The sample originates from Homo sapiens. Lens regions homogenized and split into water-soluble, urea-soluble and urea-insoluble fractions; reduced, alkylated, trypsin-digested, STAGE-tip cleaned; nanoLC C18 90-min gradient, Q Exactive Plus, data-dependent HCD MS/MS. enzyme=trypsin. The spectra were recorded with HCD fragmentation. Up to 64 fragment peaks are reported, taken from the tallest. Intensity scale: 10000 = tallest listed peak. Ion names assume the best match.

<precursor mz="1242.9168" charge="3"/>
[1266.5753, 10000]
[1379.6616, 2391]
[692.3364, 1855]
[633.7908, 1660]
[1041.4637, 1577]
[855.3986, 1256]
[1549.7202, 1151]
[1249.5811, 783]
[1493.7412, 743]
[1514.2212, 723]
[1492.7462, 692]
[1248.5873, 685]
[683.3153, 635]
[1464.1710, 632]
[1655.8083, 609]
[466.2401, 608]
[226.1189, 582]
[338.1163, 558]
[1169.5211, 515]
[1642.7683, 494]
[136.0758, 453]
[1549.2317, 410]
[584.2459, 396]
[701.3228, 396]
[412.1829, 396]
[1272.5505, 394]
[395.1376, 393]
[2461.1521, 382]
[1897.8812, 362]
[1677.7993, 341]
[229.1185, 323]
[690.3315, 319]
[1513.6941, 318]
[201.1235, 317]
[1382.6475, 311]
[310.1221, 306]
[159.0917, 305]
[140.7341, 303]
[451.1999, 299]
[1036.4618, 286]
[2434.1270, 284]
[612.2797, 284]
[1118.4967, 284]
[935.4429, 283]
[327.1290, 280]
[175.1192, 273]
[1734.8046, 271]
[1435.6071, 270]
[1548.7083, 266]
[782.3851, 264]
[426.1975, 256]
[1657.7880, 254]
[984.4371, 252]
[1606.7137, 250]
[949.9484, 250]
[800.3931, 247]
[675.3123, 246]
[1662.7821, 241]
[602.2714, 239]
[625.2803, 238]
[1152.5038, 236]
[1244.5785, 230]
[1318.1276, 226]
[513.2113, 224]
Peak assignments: -
Candidate: none found